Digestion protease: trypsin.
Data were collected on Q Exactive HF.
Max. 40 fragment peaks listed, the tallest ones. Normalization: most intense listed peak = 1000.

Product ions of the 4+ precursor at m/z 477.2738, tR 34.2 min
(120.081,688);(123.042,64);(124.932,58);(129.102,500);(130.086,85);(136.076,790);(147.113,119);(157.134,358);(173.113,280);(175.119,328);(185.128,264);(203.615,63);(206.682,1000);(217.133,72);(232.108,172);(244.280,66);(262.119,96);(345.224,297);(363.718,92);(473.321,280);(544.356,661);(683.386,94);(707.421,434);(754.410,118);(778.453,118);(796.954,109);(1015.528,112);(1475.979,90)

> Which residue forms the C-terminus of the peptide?
R, arginine.

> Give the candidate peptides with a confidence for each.
- LAEGQRLVFNAYAKLGR (0.99)

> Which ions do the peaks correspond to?
Imm-F (120.081); Imm-Y (136.076); a2 (157.134); y3++ (173.113); y1 (175.119); b2 (185.128); FN internal (262.119); y3 (345.224); y4 (473.321); y5 (544.356); y6 (707.421); y7 (778.453); y14++ (796.954)

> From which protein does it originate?
DNA-directed RNA polymerase subunit Rpo3 (rpo3, Q8U0E4), residues 125 to 141.

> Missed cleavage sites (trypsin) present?
2 missed: after R6 and K14.

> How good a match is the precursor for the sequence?
Theoretical m/z 477.2719; mass error +4.0 ppm.

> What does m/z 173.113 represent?
At m/z 173.113: y3++, corresponding to the last 3 residues (LGR), charge 2+.